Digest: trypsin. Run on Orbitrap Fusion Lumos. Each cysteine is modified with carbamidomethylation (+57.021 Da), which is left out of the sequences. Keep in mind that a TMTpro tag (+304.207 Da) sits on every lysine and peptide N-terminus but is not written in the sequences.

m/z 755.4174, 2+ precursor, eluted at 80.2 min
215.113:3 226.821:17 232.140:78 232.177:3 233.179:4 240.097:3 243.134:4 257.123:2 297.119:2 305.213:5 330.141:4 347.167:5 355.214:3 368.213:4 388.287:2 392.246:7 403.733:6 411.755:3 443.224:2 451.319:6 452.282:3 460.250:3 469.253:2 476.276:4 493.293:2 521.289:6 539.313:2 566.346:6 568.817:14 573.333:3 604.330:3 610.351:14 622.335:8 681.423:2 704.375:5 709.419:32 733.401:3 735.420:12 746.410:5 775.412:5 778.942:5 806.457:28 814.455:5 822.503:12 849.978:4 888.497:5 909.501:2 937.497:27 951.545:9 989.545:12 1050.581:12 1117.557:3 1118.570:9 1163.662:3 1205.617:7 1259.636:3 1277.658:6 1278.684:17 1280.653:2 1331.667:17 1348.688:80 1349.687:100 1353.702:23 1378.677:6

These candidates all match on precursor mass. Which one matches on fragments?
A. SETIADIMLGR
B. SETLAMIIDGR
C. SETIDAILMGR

B fits best. The counts of b and y ions that match are 12 for A, 17 for B and 10 for C.

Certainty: 99%
Labelled peaks: 215.113 y2-NH3, 232.140 y2, 305.213 tag ion, 330.141 y3-NH3, 347.167 y3, 392.246 b1, 443.224 y4-NH3, 460.250 y4, 493.293 a2, 521.289 b2, 573.333 y5, 604.330 b3-H2O, 622.335 b3, 704.375 y6, 735.420 b4, 746.410 prec-H2O 2+, 775.412 y7, 806.457 b5, 888.497 y8, 909.501 a6, 937.497 b6, 989.545 y9, 1050.581 b7, 1163.662 b8, 1278.684 b9
Probable second peptide in the scan: FSAVLEQGAIAAGSDDKAIDK (4+, m/z 755.43): 451.319 y1, 539.313 b2, 566.346 y2, 610.351 b3, 709.419 b4, 822.503 b5, 951.545 b6